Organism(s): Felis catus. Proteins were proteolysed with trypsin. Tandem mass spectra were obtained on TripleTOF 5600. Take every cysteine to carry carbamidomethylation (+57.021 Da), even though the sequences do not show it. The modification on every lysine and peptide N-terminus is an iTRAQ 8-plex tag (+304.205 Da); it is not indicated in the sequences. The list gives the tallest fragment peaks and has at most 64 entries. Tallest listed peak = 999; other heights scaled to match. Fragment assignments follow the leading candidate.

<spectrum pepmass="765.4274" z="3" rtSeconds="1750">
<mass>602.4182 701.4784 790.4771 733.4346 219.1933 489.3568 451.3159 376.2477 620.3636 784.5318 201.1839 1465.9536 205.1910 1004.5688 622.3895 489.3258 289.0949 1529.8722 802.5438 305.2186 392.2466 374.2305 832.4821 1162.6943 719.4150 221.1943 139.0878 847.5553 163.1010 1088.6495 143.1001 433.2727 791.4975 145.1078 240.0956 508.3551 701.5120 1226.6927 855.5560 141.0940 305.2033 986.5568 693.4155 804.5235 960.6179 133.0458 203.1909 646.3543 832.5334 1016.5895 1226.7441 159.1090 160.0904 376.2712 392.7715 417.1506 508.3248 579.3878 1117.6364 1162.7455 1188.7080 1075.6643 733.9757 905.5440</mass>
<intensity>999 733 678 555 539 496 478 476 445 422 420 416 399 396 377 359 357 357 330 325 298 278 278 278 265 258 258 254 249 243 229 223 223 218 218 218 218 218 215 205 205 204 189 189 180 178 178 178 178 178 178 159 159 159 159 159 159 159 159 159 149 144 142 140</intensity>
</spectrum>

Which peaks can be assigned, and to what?
y1 at 451.3159, y3 at 622.3895, y4 at 693.4155, y5 at 790.4771, b1 at 376.2477, b2 at 489.3258, b3 at 602.4182, b4 at 701.4784, b5 at 802.5438, b7 at 960.6179, b8 at 1088.6495, b5-H2O at 784.5318, b6-H2O at 855.5560, internal-QCQ at 417.1506

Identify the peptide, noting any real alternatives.
ALLVTASQCQQPAGNK
Confidence in the match: very strong